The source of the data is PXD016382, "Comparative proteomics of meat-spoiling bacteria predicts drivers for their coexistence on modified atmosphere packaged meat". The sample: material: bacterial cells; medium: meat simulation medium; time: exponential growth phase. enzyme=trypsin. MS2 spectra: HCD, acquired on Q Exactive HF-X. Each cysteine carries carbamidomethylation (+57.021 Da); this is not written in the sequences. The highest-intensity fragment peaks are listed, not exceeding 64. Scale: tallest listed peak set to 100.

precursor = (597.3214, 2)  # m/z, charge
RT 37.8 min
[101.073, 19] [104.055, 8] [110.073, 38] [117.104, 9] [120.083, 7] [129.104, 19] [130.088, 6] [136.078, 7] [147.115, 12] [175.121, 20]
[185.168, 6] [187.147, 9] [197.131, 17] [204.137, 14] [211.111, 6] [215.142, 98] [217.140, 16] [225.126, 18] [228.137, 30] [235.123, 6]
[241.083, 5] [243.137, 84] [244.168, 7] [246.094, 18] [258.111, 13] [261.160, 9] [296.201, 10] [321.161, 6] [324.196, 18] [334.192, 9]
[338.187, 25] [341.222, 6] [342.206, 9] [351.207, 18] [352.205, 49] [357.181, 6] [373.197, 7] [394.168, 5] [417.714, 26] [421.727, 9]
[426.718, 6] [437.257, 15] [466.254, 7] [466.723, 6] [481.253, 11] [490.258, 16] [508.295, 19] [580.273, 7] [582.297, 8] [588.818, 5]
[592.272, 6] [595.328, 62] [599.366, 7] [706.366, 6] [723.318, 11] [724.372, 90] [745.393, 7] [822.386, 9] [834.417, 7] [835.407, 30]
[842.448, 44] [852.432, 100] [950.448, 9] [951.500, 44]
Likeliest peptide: ELVQESAVYR (0.99)
Elemental formula: C52H84N14O18 | Monoisotopic mass: 1192.6088 Da | Precursor error: +16.3 ppm | Protein: ABC transporter ATP-binding protein (RAK27_02130, A0AAW9JUZ0) | Position in protein: 551-560 | Precursor neutral mass: 1192.628 Da
Identified fragments: y1 (175.121) | y2 (338.187) | y3 (437.257) | y4 (508.295) | y5 (595.328) | y6 (724.372) | y7 (852.432) | y7²⁺ (426.718) | y8 (951.500) | b2 (243.137) | b3 (342.206) | y2-NH3 (321.161) | y6-H2O (706.366) | y7-H2O (834.417) | y7-NH3 (835.407) | y7-H2O²⁺ (417.714) | b2-H2O (225.126) | b3-H2O (324.196) | a2 (215.142) | internal-VQ (228.137) | internal-QE (258.111) | internal-LVQ (341.222) | internal-VQE (357.181) | Imm-Q (101.073) | Imm-Y (136.078)